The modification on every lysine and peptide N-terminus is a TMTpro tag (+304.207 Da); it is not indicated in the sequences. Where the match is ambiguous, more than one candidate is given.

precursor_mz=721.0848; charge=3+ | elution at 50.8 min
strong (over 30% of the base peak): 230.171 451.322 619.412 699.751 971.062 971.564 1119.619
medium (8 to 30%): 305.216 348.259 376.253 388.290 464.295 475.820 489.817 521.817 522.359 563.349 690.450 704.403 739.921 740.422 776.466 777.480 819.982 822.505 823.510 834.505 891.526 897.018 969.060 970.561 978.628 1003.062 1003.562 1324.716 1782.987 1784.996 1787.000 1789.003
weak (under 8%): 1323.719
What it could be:
#1 AM(ox)SKPMGGSAPAK - almost certain
Mods: oxidation on M2 | Monoisotopic mass: 2160.2217 Da | Mass error: +5.0 ppm | Explained intensity: 48% | Bond coverage: 11 of 12 | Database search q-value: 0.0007 | Protein match: Cytoskeleton-associated protein 5 (Ckap5, A2AGT5) | Species: Mus musculus | Precursor neutral mass: 2160.233 Da
Peak annotations: 451.322 is y1, 522.359 is y2, 619.412 is y3, 690.450 is y4, 777.480 is y5, 834.505 is y6, 891.526 is y7, 1119.619 is y9, 776.466 is y10++, 819.982 is y11++, 376.253 is b1, 521.817 is b4++, 978.628 is b4-CH4SO, 348.259 is a1, 699.751 is parent-CH4SO+++, 305.216 is whole tag

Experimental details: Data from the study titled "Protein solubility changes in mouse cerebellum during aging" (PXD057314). The sample is from Mus musculus. The study examines how protein solubility in mouse cerebellum changes with age, profiling soluble and insoluble (insolubilome) tissue fractions. Samples were pooled in one 18-plex TMT set, and each run is one basic pH reverse phase fraction of that pooled mix. Experimental condition: run type: fraction series; material: cerebellum; fraction: 30. The digestion used trypsin. Spectra were acquired by HCD fragmentation; the instrument was Orbitrap Exploris 480.